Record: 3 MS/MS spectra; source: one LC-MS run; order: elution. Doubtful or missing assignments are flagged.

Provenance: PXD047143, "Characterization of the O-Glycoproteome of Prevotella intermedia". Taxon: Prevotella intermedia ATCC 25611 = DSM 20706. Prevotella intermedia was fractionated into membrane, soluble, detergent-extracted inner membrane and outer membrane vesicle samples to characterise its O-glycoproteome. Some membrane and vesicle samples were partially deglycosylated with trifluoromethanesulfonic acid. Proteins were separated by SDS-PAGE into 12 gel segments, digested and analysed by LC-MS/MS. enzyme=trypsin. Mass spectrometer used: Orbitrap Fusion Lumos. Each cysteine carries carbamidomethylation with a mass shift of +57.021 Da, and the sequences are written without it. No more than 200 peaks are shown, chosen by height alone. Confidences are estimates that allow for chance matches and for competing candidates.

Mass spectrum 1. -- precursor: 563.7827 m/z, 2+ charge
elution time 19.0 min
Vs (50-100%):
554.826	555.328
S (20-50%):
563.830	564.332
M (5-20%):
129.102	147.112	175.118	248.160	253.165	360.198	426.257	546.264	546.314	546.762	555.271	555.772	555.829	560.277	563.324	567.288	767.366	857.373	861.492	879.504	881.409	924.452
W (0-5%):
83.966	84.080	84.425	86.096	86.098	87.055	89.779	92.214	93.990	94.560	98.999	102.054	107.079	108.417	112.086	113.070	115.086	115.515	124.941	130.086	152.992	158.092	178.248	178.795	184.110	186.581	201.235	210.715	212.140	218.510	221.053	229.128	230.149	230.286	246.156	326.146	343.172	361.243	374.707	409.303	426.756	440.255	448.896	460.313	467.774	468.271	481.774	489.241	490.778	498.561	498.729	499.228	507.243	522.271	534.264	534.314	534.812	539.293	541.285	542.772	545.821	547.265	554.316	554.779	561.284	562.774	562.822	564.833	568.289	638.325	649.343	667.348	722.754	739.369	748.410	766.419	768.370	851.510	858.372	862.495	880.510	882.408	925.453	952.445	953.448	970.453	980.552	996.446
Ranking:
1) LRD(-h2o)AEAENAR, probability 60%
2) LRDAE(-h2o)AENAR, probability 30%
Fragment assignments for the first candidate: 555.271: parent-NH3++, 560.277: y5, 857.373: y8, 767.366: b7, 567.288: b5, 360.198: y3, 555.772: parent-NH3++ isotope, 175.118: y1, 881.409: b8, 924.452: a9, 253.165: b2-NH3, 952.445: b9, 554.779: parent-H2O++, 86.096: immonium L/I, 638.325: b6, 489.241: y4, 858.372: y8 isotope, 996.446: y9-NH3, 498.729: y9-NH3++, 768.370: b7 isotope, 925.453: a9 isotope, 507.243: y9++, 561.284: y5 isotope, 158.092: y1-NH3, 539.293: a5, 343.172: y3-NH3, 499.228: y9-NH3++ isotope, 882.408: b8 isotope, 953.448: b9 isotope, 568.289: b5 isotope, 229.128: y2-NH3, 246.156: y2, 739.369: a7, 112.086: immonium R-NH3, 102.054: immonium E, 87.055: immonium N

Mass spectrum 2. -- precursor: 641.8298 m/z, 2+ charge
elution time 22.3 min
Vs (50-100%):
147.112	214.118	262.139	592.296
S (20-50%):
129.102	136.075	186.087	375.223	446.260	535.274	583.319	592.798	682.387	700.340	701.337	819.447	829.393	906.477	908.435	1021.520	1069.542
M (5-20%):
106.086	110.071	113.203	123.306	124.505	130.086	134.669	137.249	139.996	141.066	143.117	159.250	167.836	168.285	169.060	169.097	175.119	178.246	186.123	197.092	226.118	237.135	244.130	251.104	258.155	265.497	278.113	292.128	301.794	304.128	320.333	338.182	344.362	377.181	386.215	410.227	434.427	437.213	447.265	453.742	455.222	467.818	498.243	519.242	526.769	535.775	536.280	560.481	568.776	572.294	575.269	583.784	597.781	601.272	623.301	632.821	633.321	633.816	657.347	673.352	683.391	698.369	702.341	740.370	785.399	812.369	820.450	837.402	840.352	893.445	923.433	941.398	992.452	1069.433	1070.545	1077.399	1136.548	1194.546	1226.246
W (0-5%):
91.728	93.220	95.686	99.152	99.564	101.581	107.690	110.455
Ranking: no peptide assigned

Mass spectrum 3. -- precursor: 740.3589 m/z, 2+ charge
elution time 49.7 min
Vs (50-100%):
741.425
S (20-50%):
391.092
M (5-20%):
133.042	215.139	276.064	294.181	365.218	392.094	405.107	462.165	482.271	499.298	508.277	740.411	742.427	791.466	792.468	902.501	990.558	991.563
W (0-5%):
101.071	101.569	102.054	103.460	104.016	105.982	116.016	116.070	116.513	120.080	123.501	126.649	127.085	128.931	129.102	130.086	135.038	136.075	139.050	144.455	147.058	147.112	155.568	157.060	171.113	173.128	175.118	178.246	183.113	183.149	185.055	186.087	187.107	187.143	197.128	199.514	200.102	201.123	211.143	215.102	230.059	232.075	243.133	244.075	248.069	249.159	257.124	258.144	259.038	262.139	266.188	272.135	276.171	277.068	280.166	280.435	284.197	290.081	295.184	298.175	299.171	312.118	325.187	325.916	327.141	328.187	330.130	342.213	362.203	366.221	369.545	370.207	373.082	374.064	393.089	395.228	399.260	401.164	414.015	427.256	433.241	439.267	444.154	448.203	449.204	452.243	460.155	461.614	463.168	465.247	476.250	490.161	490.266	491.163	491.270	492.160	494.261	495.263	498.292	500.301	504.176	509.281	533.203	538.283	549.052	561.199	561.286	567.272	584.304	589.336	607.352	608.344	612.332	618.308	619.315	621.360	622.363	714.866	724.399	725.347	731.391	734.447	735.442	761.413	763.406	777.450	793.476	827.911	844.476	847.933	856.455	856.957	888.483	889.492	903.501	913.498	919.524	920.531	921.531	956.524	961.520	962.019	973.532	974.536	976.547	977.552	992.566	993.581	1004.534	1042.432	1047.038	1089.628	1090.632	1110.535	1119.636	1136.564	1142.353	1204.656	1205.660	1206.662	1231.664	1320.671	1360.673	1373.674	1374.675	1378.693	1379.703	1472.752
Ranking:
1) CDDVAQGLIE(me)AFK, probability 90%
Fragment assignments: 391.092: b3, 991.563: y9 isotope, 990.558: y9, 791.466: y7, 276.064: b2, 392.094: b3 isotope, 508.277: y4, 462.165: a4, 294.181: y2, 792.468: y7 isotope, 133.042: a1, 365.218: y3, 902.501: y8-NH3, 147.112: y1, 903.501: y8-NH3 isotope, 621.360: y5, 129.102: y1-H2O, 919.524: y8, 1205.660: y11 isotope, 490.161: b4, 509.281: y4 isotope, 992.566: y9 2nd isotope, 1204.656: y11, 120.080: immonium F, 920.531: y8 isotope, 561.199: b5, 130.086: y1-NH3, 248.069: a2, 734.447: y6, 463.168: a4 isotope, 187.107: int. DV-CO, 973.532: y9-NH3, 921.531: y8 2nd isotope, 257.124: int. AQG, 373.082: b3-H2O, 370.207: int. AQGL, 299.171: int. VAQ, 401.164: int. DDVA, 490.266: y4-H2O, 491.163: b4 isotope, 295.184: y2 isotope, 1089.628: y10, 215.102: int. DV, 974.536: y9-NH3 isotope, 1206.662: y11 2nd isotope, 622.363: y5 isotope, 793.476: y7 2nd isotope, 427.256: int. GLIE(me), 330.130: int. DDV, 366.221: y3 isotope, 171.113: int. VA, 277.068: b2 isotope, 200.102: int. AQ, 533.203: a5, 328.187: int. IE(me)A, 276.171: y2-H2O, 491.270: y4-H2O isotope, 101.071: immonium Q, 284.197: int. GLI, 186.087: int. QG